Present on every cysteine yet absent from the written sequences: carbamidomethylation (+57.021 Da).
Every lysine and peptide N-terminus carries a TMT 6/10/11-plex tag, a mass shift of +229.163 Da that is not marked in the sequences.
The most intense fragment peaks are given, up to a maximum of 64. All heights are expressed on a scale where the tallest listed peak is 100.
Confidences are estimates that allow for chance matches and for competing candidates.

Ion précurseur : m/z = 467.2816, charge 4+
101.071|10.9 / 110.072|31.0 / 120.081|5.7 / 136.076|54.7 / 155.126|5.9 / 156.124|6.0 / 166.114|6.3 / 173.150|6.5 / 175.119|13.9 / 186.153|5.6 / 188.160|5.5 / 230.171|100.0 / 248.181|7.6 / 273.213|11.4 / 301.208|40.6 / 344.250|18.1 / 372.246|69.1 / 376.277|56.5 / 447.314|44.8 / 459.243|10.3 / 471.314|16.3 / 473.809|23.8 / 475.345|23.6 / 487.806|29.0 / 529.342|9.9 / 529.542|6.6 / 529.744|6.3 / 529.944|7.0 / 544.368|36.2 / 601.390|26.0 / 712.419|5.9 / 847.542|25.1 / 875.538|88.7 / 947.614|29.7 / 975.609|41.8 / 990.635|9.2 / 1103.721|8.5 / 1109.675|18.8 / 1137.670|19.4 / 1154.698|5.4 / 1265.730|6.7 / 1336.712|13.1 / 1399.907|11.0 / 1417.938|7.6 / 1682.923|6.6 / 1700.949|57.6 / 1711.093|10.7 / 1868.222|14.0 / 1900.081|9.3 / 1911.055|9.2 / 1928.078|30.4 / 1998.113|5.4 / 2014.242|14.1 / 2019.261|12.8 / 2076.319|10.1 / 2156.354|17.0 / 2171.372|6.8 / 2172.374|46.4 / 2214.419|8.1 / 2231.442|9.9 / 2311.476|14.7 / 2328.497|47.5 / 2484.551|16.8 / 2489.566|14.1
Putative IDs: {"SGSGKVYQGPAK": "99%"}
Mods: only the fixed ones
Calculated mass: 1865.0979 Da
Source protein: Peroxisomal multifunctional enzyme type 2 (HSD17B4, P51659)
Location: 670-681
Protein's organism: Homo sapiens
Precursor neutral mass: 1865.097 Da
Residues whose order the peaks leave open: S1-K5
Annotation: 376.277 [y1]; 447.314 [y2]; 544.368 [y3]; 601.390 [y4]; 875.538 [b5]; 487.806 [b6^2]; 1137.670 [b7]; 1265.730 [b8]; 712.419 [y5-17]; 847.542 [a5]; 1109.675 [a7]; 101.071 [imm. Q]; 136.076 [imm. Y]; 230.171 [cleaved tag]

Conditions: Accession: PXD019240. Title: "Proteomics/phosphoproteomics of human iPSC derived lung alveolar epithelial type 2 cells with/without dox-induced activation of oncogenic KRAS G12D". Sample from Homo sapiens. Protease for the digest: trypsin. Tandem mass spectra were obtained on Q Exactive HF-X. Fragment m/z values are singly charged equivalents where a charge could be assigned, and as recorded otherwise.